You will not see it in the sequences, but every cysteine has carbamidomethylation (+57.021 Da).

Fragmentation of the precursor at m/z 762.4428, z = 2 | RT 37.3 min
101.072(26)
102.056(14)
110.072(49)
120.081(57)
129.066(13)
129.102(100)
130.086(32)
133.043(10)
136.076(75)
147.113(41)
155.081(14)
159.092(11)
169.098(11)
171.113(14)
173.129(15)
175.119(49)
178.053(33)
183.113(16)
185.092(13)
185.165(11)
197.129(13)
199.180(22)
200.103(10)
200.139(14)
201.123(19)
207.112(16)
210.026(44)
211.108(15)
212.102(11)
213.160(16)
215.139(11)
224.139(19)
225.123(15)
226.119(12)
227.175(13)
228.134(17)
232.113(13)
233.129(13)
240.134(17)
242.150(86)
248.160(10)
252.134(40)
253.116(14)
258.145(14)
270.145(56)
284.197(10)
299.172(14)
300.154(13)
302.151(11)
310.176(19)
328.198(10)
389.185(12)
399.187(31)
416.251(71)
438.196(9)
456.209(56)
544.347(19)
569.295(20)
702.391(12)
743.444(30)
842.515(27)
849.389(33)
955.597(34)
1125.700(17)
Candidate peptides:
1. (ac)-NLEGIIVAQKPATK [0.99]
Formula: C68H118N18O21
Intensity explained: 50%
Cleavages seen: 10 of 13
From protein: Transmembrane and coiled-coil domain-containing protein 2 (TMCO2, Q7Z6W1)
Species: Homo sapiens
Observed mass: 1522.871 Da
Order taken from the database: N1-L2, A8-Q9, P11-A12
Marked peaks: 147.113 is y1, 248.160 is y2, 416.251 is y4, 544.347 is y5, 743.444 is y7, 842.515 is y8, 955.597 is y9, 1125.700 is y11, 270.145 is b2, 399.187 is b3, 456.209 is b4, 569.295 is b5, 129.102 is y1-H2O, 130.086 is y1-NH3, 252.134 is b2-H2O, 253.116 is b2-NH3, 438.196 is b4-H2O, 129.066 is a1, 242.150 is a2, 284.197 is int(GII), 299.172 is int(VAQ), 300.154 is int(LEG), 328.198 is int(AQK), 101.072 is imm. Q, 102.056 is imm. E

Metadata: The sample was prepared from Homo sapiens. Ejaculated human spermatozoa proteins fractionated and trypsin-digested; shotgun LC-MS/MS on Q Exactive instruments, with targeted LC-SRM and immunohistochemistry validation. Sample conditions: material: ejaculated spermatozoa. Proteins were proteolysed with trypsin. Precursors were fragmented using HCD.